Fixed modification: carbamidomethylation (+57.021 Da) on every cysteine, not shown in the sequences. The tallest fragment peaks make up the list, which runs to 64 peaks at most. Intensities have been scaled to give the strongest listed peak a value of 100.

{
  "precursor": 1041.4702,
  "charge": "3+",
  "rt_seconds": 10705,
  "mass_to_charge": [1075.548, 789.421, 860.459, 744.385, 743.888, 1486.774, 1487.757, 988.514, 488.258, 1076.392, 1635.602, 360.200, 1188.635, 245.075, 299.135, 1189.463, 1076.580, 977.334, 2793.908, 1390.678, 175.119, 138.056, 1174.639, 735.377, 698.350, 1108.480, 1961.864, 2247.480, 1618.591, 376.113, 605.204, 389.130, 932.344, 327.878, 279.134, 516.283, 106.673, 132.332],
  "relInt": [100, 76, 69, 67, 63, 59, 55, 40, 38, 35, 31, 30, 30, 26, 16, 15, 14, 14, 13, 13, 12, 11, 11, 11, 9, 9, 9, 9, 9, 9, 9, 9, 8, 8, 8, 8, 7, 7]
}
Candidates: {"SGEDESQEDVLMDEAPSNLSQASTLQANR at M+1": "80%", "SGEDESQEDVLMDEAPSN(deam)LSQASTLQANR": "5%"}
Protein match: E3 ubiquitin-protein ligase HUWE1 (HUWE1, Q7Z6Z7)
Ions assigned under the best match:
175.119 → y1
245.075 → int ED
299.135 → int PSN
360.200 → y3
389.130 → b4
488.258 → y4
605.204 → b6
735.377 → y14-17(2+)
743.888 → y14(2+)
744.385 → y14(2+) iso1
789.421 → y7
860.459 → y8
977.334 → b9
988.514 → y9
1075.548 → y10
1076.392 → b10
1188.635 → y11
1486.774 → y14
1618.591 → b15-17

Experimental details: Derived from Homo sapiens. Sample details: fraction: 08. Peptides were generated by digestion with trypsin. Fragmentation mode: HCD.